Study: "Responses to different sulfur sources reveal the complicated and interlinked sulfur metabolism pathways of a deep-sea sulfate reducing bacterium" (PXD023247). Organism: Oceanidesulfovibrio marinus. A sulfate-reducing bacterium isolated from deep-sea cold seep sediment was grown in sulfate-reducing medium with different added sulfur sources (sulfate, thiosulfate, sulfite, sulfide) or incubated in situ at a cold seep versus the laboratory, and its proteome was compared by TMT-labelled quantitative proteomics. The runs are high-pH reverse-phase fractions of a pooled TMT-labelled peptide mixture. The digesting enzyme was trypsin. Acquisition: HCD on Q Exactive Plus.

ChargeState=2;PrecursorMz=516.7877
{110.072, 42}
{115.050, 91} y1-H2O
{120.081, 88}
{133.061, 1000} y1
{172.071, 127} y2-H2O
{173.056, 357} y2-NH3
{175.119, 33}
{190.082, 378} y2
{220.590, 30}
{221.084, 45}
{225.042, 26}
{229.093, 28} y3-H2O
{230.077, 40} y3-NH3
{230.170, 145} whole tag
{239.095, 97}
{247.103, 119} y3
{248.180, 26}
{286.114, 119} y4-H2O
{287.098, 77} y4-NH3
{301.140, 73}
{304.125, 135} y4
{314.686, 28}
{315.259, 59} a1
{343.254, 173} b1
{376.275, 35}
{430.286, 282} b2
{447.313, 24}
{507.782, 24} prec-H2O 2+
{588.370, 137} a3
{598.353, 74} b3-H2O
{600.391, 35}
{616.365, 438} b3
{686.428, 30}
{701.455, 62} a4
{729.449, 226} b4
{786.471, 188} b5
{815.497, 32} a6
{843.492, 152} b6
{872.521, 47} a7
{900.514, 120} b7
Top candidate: (+229.16)-LSWLGGGN
Confidence: very high, 99%
Modified residues: a TMT 6/10/11-plex tag on the N-terminus
Elemental formula: C44[13C]4H74N11[15N]O13
Calculated monoisotopic mass: 1031.5603 Da
Error: +0.5 ppm
Bond coverage: 7 of 7